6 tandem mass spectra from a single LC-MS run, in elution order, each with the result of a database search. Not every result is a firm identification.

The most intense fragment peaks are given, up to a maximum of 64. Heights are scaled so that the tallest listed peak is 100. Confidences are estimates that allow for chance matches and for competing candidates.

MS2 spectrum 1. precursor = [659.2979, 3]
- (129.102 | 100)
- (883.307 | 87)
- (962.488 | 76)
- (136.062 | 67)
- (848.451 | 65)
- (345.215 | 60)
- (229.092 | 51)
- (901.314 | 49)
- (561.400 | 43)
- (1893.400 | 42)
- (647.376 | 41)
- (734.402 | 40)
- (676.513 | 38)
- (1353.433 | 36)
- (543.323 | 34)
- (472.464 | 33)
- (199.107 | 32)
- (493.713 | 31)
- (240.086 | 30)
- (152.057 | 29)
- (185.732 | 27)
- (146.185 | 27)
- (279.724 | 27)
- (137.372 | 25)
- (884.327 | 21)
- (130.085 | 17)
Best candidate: KC[Carbamidomethyl]S[Phospho]PSSSSINNSSSKPTK [60%]; alternatively KC[Carbamidomethyl]SPS[Phospho]SSSINNSSSKPTK [15%]; alternatively KC[Carbamidomethyl]SPSS[Phospho]SSINNSSSKPTK [10%]; alternatively something unlisted [15%]
Taxon: Homo sapiens
Peak annotations for the leading candidate: 129.10 = y1-H2O | 130.09 = y1-NH3 | 199.11 = internal PT | 229.09 = internal NN | 345.22 = y3 | 647.38 = y6 | 734.40 = y7 | 848.45 = y8 | 883.31 = b8-H2O | 901.31 = b8 | 962.49 = y9

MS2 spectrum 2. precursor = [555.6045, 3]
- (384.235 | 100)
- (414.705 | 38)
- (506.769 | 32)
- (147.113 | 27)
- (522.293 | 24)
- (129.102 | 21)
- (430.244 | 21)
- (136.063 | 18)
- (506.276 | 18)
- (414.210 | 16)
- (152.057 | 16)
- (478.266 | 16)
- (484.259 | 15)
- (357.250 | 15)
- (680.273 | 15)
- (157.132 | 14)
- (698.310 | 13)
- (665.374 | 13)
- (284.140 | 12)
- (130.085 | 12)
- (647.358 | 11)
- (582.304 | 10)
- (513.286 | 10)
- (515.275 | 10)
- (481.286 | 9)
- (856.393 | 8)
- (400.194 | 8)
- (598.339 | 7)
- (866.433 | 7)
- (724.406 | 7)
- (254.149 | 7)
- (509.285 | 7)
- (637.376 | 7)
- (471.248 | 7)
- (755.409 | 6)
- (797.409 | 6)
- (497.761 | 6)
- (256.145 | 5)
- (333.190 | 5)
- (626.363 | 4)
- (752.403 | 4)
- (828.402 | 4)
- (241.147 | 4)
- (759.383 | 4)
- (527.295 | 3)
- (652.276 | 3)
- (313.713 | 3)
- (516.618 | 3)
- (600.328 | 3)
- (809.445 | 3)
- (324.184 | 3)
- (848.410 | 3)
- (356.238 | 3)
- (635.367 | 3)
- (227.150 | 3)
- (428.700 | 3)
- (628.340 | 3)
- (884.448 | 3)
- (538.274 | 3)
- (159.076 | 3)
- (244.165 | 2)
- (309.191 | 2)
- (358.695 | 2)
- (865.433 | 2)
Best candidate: RINPPSSGGTSSS[Phospho]PIK [80%]; alternatively RINPPSSGGTS[Phospho]SSPIK [10%]; alternatively RINPPSSGGTSS[Phospho]SPIK [10%]
Taxon: Homo sapiens
Peak annotations for the leading candidate: 129.10 = y1-H2O | 130.09 = y1-NH3 | 147.11 = y1 | 241.15 = b4²⁺ | 324.18 = b6-H2O²⁺ | 333.19 = b6²⁺ | 356.24 = a3 | 357.25 = y3 | 384.24 = b3 | 428.70 = y8²⁺ | 481.29 = b4 | 484.26 = b10²⁺ | 600.33 = y6-H3PO4 | 637.38 = a6 | 647.36 = b6-H2O | 665.37 = b6 | 698.31 = y6 | 724.41 = a7 | 752.40 = b7 | 856.39 = y8

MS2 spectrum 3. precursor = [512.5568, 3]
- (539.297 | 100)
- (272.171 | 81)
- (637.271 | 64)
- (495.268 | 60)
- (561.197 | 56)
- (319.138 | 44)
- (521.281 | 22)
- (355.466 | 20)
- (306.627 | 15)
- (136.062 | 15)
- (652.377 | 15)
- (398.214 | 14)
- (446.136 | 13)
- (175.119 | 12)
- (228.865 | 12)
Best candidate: LC[Carbamidomethyl]DDGPQLPTS[Phospho]PR [85%]; alternatively LC[Carbamidomethyl]DDGPQLPT[Phospho]SPR [5%]
PTMs: carbamidomethylation on C2 and phosphorylation on S11; Formula: C60H99N18O25PS; Calculated mass: 1534.6487 Da; Taxon: Homo sapiens
Peak annotations for the leading candidate: 175.12 = y1 | 272.17 = y2 | 319.14 = y5²⁺ | 539.30 = y5-H3PO4 | 561.20 = b5 | 637.27 = y5 | 652.38 = y6-H3PO4

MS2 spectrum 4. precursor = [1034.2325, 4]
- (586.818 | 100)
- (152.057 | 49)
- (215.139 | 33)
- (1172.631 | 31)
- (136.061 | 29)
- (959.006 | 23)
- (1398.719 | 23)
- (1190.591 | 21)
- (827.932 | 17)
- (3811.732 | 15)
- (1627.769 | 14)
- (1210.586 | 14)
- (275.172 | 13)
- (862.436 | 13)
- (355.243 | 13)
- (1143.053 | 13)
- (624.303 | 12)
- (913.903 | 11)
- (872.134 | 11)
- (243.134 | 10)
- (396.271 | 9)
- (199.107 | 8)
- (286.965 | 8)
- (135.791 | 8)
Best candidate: LEQPEEDKYSKPTAPAPS[Phospho]APPS[Phospho]PSAPEPPKADLFEQK [30%]; alternatively LEQPEEDKYSKPTAPAPS[Phospho]APPSPS[Phospho]APEPPKADLFEQK [5%]; alternatively LEQPEEDKYS[Phospho]KPTAPAPSAPPS[Phospho]PSAPEPPKADLFEQK [5%]; alternatively LEQPEEDKYSKPTAPAPSAPPS[Phospho]PS[Phospho]APEPPKADLFEQK [5%]; alternatively something unlisted [55%]
Peak annotations for the leading candidate: 199.11 = internal PT | 215.14 = a2 | 243.13 = b2 | 275.17 = y2 | 586.82 = y10²⁺ | 1172.63 = y10 | 1210.59 = y23-H3PO4²⁺ | 1398.72 = y12

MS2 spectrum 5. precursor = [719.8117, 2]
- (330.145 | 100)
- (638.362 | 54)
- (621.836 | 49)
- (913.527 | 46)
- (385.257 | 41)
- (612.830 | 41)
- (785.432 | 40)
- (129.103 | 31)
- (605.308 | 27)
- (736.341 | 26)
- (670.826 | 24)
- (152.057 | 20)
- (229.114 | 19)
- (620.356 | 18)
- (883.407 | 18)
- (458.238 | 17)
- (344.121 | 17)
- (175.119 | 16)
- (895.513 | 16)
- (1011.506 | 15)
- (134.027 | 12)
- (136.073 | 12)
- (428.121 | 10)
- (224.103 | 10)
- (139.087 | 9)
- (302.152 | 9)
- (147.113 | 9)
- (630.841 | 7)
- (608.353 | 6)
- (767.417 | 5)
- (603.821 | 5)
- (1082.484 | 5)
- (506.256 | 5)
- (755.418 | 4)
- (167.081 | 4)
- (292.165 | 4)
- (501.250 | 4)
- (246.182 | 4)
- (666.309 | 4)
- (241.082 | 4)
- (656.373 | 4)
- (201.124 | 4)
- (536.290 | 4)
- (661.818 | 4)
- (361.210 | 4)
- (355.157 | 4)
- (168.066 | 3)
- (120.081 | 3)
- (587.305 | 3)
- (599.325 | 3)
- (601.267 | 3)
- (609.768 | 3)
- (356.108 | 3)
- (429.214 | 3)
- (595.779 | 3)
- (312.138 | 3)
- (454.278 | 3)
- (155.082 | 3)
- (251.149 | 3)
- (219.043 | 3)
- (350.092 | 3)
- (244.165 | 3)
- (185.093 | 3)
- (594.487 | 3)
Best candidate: S[Phospho]PYKFPSS[Phospho]PLR [95%]
PTMs: phosphorylation on S1 and phosphorylation on S8; Formula: C60H93N15O22P2; Calculated mass: 1437.6095 Da; Taxon: Homo sapiens
Peak annotations: 120.08 = imm(F) | 167.08 = b2-H3PO4 | 175.12 = y1 | 185.09 = internal PS | 292.17 = internal YK | 330.15 = b3-H3PO4 | 385.26 = y3 | 428.12 = b3 | 454.28 = y4-H3PO4 | 458.24 = b4-H3PO4 | 506.26 = y8²⁺ | 536.29 = internal PYKF | 605.31 = b5-H3PO4 | 638.36 = y6-H3PO4 | 670.83 = prec-H3PO4²⁺ | 736.34 = y6 | 785.43 = y7-H3PO4 | 883.41 = y7 | 913.53 = y8-H3PO4 | 1011.51 = y8

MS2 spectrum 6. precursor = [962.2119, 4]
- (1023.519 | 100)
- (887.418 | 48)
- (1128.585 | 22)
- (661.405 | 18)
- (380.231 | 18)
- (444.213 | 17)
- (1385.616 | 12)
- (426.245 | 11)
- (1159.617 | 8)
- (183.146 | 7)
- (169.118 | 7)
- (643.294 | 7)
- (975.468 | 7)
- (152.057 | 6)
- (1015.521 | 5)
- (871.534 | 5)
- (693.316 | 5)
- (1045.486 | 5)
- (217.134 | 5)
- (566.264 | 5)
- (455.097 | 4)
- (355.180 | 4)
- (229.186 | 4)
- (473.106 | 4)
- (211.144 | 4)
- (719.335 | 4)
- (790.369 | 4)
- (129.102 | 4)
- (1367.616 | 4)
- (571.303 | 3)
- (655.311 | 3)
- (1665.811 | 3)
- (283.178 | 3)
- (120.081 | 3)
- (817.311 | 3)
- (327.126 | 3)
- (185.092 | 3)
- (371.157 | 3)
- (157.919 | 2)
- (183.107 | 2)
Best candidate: EGGTASVATGPDS[Phospho]PSPVPLPPGKPALPGADGTPFGC[Carbamidomethyl]PPGR [25%]; alternatively EGGTASVATGPDSPS[Phospho]PVPLPPGKPALPGADGTPFGC[Carbamidomethyl]PPGR [20%]; alternatively EGGTAS[Phospho]VATGPDSPSPVPLPPGKPALPGADGTPFGC[Carbamidomethyl]PPGR [5%]; alternatively something unlisted [50%]
Peak annotations for the leading candidate: 120.08 = imm(F) | 185.09 = internal PS | 211.14 = internal PL | 283.18 = internal PGK | 327.13 = b4-H2O | 371.16 = internal TGPD | 380.23 = internal PPGK | 426.25 = y4 | 444.21 = y8²⁺ | 643.29 = y6 | 655.31 = b8-H2O | 693.32 = y14²⁺ | 790.37 = y7 | 887.42 = y8 | 1023.52 = y21²⁺ | 1045.49 = y10 | 1128.59 = y23²⁺ | 1367.62 = y14-H2O | 1385.62 = y14

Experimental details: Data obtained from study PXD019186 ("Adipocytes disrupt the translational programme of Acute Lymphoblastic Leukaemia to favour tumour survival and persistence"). The sample material stems from Homo sapiens. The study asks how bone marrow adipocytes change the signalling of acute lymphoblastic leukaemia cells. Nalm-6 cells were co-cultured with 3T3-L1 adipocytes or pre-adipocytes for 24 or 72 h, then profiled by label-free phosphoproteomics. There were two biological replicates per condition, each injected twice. Recorded for this sample: strain: Nalm-6; material: leukaemia cells isolated from co-culture; health: acute lymphoblastic leukaemia; medium: RPMI 1640 with 10% FBS; extract: phosphopeptides (TiO2 enrichment). Peptides were generated by digestion with trypsin. MS instrument: Q Exactive.